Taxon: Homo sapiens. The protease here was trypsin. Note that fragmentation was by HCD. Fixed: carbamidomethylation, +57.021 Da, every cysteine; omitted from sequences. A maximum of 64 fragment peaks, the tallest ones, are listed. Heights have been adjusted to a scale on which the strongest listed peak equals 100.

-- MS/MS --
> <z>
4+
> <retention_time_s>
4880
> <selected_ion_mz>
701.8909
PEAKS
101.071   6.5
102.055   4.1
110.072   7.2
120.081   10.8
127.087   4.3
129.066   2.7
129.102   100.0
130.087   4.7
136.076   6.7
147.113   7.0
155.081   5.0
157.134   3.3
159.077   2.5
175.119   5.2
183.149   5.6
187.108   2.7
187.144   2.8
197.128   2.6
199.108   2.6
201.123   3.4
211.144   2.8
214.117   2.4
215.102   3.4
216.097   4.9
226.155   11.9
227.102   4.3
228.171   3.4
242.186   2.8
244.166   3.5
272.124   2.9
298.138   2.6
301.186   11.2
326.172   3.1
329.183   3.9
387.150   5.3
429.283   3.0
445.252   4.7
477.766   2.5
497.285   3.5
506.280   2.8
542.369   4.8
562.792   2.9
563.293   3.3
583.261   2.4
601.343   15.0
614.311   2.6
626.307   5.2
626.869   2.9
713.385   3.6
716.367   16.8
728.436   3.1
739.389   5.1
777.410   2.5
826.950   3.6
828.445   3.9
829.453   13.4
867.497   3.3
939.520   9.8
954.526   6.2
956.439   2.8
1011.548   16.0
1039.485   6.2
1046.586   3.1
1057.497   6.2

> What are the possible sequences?
VKGDVDVTLPKVEGDLKGPEADIKGPK (prob. 99%)

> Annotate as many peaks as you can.
147.113 y1, 244.166 y2, 301.186 y3, 429.283 y4, 542.369 y5, 728.436 y7, 954.526 y9, 477.766 y9(2+), 1011.548 y10, 506.280 y10(2+), 626.869 y12(2+), 777.410 y15(2+), 826.950 y16(2+), 939.520 y18(2+), 1046.586 y20(2+), 228.171 b2, 614.311 b6, 713.385 b7, 129.102 y1-18, 130.087 y1-17, 226.155 y2-18, 211.144 b2-17, 272.124 int GDV, 298.138 int PEA, 387.150 int GDVD, 102.055 Imm-E